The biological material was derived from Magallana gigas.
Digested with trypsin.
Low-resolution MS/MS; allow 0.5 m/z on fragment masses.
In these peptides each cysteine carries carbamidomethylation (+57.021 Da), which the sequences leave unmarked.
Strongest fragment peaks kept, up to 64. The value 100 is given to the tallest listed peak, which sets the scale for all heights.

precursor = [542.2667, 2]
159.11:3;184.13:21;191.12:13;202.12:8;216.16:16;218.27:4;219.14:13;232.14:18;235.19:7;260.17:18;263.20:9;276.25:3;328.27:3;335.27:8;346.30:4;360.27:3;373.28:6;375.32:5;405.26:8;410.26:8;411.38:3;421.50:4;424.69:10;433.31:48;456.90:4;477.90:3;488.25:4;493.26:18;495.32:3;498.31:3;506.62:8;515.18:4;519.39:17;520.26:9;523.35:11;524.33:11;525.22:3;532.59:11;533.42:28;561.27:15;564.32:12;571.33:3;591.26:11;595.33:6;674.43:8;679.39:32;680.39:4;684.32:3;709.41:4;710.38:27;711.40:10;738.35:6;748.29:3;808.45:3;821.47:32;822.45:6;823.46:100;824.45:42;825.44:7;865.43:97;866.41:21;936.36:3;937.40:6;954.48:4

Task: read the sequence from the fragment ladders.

For precursor m/z 542.2667 and charge 2+: neutral mass 1082.519 Da.

Stepping through the y ions from the C-terminus, beginning from water plus a proton (19.018):
y2 218.27: +199.25 = a gap that fits A + K/Q (order open)
y3 346.30: +128.03 = K/Q
y4 493.26: +146.96 = F
y5 564.32: +71.06 = A
y6 679.39: +115.07 = D
y7 865.43: +186.04 = W
Gap from the last y ion to MH+: 218.10 = a gap that fits A + F, or A + M(+15.99), or M + S (order open)

The b-ion series, read from the N-terminus, with a start of 1.007 (one proton):
b2 219.14: +218.13 = a gap that fits A + F, or A + M(+15.99), or M + S (order open)
b3 405.26: +186.12 = W
b4 520.26: +115.00 = D
b5 591.26: +71.00 = A
b6 738.35: +147.09 = F
b7 866.41: +128.06 = K/Q
b8 937.40: +70.99 = A
From the end of the b ladder to the whole peptide (MH+, less water): 128.12 = K/Q

Sequence with mass gaps: [218.13]WDAF(K/Q)A(K/Q).

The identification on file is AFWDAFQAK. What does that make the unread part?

AF accounts for the 218.13 gap (calc. 218.106).
Calculated mass 1082.519 Da; observed 1082.519 Da.

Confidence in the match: firm
Peak identities:
218.27: y2
346.30: y3
493.26: y4
564.32: y5
679.39: y6
865.43: y7
433.31: y7^2
219.14: b2
405.26: b3
520.26: b4
591.26: b5
738.35: b6
866.41: b7
937.40: b8
328.27: y3-18
202.12: b2-17
191.12: a2
710.38: a6
533.42: prec-18^2
159.11: imm(W)
680.39: y6+i